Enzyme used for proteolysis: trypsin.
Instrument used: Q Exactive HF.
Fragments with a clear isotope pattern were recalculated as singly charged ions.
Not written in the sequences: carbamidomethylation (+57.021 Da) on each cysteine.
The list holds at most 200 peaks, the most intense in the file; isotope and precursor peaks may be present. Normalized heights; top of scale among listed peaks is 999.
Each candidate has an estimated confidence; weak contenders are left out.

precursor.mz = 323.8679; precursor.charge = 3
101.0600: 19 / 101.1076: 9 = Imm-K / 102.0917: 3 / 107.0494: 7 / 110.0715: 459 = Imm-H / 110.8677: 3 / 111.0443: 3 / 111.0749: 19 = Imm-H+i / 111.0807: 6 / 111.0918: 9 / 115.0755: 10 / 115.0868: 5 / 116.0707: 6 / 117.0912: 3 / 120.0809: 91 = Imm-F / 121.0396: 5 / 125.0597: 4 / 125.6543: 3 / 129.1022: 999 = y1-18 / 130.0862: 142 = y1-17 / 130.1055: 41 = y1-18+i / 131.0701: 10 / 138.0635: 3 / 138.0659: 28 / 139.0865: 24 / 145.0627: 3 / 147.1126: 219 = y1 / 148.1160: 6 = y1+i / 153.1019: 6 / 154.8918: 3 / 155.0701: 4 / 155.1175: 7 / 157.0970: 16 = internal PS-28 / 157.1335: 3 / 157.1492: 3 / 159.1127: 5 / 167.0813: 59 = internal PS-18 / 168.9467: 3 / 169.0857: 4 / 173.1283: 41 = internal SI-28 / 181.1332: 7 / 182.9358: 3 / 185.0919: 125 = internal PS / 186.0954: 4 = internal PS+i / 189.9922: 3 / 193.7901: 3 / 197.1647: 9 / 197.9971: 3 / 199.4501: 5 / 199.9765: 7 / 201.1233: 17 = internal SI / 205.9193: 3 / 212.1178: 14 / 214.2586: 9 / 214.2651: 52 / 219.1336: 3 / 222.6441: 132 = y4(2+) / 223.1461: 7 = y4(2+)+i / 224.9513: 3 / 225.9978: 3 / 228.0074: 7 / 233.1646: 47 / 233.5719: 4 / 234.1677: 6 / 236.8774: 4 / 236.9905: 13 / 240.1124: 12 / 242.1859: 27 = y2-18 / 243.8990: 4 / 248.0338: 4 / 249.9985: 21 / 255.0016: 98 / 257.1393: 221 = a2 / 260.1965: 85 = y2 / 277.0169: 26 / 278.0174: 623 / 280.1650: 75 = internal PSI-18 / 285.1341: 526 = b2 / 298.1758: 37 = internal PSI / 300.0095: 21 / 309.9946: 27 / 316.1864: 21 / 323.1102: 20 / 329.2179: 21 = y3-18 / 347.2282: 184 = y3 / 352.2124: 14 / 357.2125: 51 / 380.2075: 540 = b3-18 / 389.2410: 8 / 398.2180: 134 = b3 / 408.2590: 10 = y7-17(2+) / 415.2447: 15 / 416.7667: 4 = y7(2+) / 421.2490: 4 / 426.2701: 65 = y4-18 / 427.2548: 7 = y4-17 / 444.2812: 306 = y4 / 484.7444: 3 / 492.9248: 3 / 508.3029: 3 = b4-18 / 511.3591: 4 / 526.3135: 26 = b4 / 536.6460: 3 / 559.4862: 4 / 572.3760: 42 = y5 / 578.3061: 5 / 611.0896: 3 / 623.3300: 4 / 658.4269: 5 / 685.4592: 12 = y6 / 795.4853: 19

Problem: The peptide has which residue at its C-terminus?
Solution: That is lysine (K).

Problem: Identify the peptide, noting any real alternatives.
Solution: HFLKPSIK
Confidence in the match: confident, 99%

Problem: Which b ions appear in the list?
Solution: b2, b3 and b4.

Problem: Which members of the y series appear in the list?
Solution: y1, y2, y3, y4, y5, y6 and y7.

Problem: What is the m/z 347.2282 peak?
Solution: The ion observed at m/z 347.2282 is y3. It represents the last 3 residues (SIK), charge 1+.